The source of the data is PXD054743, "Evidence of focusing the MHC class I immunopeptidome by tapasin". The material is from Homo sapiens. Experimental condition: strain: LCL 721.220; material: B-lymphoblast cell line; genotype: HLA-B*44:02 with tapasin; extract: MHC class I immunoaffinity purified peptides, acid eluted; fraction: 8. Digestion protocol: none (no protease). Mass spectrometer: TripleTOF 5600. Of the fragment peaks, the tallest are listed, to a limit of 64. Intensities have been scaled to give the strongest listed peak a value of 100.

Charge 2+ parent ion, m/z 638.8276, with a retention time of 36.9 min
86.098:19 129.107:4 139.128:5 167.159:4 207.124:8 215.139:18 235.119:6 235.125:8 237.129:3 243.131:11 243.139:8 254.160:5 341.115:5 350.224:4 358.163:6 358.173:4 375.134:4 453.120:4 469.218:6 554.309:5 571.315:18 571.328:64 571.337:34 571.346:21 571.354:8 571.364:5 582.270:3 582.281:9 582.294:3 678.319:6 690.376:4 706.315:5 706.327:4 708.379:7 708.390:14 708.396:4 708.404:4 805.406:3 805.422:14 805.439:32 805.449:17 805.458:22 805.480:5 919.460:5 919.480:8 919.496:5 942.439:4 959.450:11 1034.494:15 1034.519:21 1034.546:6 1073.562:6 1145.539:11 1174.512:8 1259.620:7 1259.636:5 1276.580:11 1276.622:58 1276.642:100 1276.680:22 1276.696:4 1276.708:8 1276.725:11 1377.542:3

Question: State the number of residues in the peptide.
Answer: The peptide is 10 residues long.

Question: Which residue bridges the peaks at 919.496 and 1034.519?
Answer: They sit 115.023 apart, and that matches aspartate (D) (residue mass 115.027).

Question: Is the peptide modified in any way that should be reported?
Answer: No.

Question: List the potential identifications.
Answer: IEDNPHPRLW
Certainty: 0.99
Also possible: -

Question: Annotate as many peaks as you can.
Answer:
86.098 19 imm. L/I
129.107 4 unknown
139.128 5 unknown
167.159 4 unknown
207.124 8 unknown
215.139 18 a(2)
235.119 6 unknown
235.125 8 unknown
237.129 3 unknown
243.131 11 b(2)
243.139 8 unknown
254.160 5 unknown
341.115 5 unknown
350.224 4 unknown
358.163 6 b(3)
358.173 4 unknown
375.134 4 unknown
453.120 4 unknown
469.218 6 unknown
554.309 5 y(4)-NH3
571.315 18 unknown
571.328 64 unknown
571.337 34 y(4)
571.346 21 unknown
571.354 8 unknown
571.364 5 unknown
582.270 3 unknown
582.281 9 y(9)(2+)
582.294 3 unknown
678.319 6 a(6)
690.376 4 unknown
706.315 5 b(6)
706.327 4 unknown
708.379 7 unknown
708.390 14 unknown
708.396 4 y(5)
708.404 4 unknown
805.406 3 unknown
805.422 14 unknown
805.439 32 unknown
805.449 17 y(6)
805.458 22 unknown
805.480 5 unknown
919.460 5 unknown
919.480 8 unknown
919.496 5 y(7)
942.439 4 b(8)-NH3
959.450 11 unknown
1034.494 15 unknown
1034.519 21 y(8)
1034.546 6 unknown
1073.562 6 unknown
1145.539 11 y(9)-H2O
1174.512 8 unknown
1259.620 7 unknown
1259.636 5 unknown
1276.580 11 unknown
1276.622 58 unknown
1276.642 100 p
1276.680 22 unknown
1276.696 4 unknown
1276.708 8 unknown
1276.725 11 unknown
1377.542 3 unknown

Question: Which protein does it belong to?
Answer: WD repeat-containing protein 35 (WDR35, Q9P2L0), residues 690 to 699.

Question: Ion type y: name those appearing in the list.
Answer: y4, y5, y6, y7, y8 and y9.

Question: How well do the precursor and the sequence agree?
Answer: From the calculated m/z, 638.8253, an error of +3.6 ppm follows.

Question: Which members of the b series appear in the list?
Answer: b2, b3 and b6.